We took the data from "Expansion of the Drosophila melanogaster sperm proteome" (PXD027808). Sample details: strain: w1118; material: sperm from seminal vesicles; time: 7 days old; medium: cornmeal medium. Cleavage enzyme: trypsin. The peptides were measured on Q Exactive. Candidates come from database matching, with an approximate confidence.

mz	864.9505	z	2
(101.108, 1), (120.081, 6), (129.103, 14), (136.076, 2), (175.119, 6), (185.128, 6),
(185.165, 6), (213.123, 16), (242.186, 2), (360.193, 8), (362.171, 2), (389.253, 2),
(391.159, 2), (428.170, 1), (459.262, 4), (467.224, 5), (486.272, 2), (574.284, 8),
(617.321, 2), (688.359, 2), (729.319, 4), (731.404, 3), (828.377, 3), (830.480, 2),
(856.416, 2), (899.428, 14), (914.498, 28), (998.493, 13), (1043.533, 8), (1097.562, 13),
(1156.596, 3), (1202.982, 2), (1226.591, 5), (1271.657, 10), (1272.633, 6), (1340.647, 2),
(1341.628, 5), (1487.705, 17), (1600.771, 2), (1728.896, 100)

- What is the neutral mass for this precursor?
  1727.886 Da, where the mass equals 2 times (m/z − 1.00728).

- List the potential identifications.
  KLFNEVVAVFDYER (firm)

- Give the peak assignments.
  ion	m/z
a1	101.108
immonium F	120.081
immonium Y	136.076
y1	175.119
b2	242.186
internal VFD	362.171
b3	389.253
internal FNE	391.159
y3	467.224
b4-NH3	486.272
y5	729.319
b6	731.404
y6	828.377
b7	830.480
y7	899.428
y8	998.493
y9	1097.562
y10	1226.591
y11	1340.647
y12	1487.705
y13	1600.771
precursor	1728.896

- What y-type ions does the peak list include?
  y1, y3, y5, y6, y7, y8, y9, y10, y11, y12 and y13.

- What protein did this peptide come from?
  AT05261p (CG31652, Q58CJ1), residues 1842 to 1855.